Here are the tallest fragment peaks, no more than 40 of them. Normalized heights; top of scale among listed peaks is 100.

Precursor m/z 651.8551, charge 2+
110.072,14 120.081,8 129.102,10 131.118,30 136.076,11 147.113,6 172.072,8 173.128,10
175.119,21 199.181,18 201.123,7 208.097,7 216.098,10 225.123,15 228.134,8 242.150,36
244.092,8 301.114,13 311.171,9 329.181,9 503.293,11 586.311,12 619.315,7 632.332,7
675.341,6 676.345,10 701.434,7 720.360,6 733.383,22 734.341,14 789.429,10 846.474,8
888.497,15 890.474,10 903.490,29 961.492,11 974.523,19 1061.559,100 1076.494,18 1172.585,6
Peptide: IQSAGLTETLNR - firm
Modified residues: none
Matched intensity: 55%
Taxon: Homo sapiens
Neutral mass: 1301.696 Da
Termini: one end was not made by the enzyme
Annotation: 175.12 (y1) | 216.10 (internal-QS) | 225.12 (b2-NH3) | 228.13 (internal-LN) | 242.15 (b2) | 311.17 (b3-H2O) | 329.18 (b3) | 503.29 (y4) | 586.31 (y11-H2O++) | 632.33 (y5) | 733.38 (y6) | 846.47 (y7) | 903.49 (y8) | 974.52 (y9) | 1061.56 (y10) | 1172.59 (y11-NH3)

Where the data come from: Sample species: Homo sapiens. Recorded for this sample: material: tumor tissue; clinical group: adamantinomatous craniopharyngioma. Digestion protease: trypsin. MS instrument: Q Exactive Plus | fragmentation: HCD.